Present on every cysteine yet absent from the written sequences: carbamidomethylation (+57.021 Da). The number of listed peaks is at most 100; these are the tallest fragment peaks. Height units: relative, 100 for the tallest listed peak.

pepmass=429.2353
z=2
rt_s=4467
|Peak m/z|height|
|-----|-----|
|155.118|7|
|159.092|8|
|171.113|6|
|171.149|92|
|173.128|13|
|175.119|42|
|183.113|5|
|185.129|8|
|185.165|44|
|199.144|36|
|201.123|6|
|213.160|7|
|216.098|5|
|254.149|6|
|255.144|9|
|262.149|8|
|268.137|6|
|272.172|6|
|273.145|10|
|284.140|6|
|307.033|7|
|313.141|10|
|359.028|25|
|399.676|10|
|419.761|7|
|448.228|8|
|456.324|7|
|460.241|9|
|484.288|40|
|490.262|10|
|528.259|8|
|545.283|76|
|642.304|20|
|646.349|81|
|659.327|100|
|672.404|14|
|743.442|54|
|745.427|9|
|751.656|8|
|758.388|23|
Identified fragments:
175.12,y1 +R
262.15,y2 +S
448.23,y3 +W
545.28,y4 +P
273.15,y4^2
659.33,y5 +N
758.39,y6 +V
199.14,b2 +VV
528.26,y4-NH3
642.30,y5-NH3
171.15,a2
284.14,int(PW)
159.09,W immonium
Possible sequences: {"VVNPWSR": "secure, 99%"}
Mods: none | Monoisotopic mass: 856.4555 Da | Precursor error: +0.6 ppm | Matched intensity: 51% | Bonds covered: 6 of 6 | Neutral mass: 856.456 Da | Order not fixed by the main ion series: none

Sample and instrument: The biological source of the sample is Pseudomonas aeruginosa PAO1. Sample details: material: cells; medium: M9 minimal medium; time: 16 h (mid-log phase). The protease used was trypsin. Mass spectrometer: Q Exactive.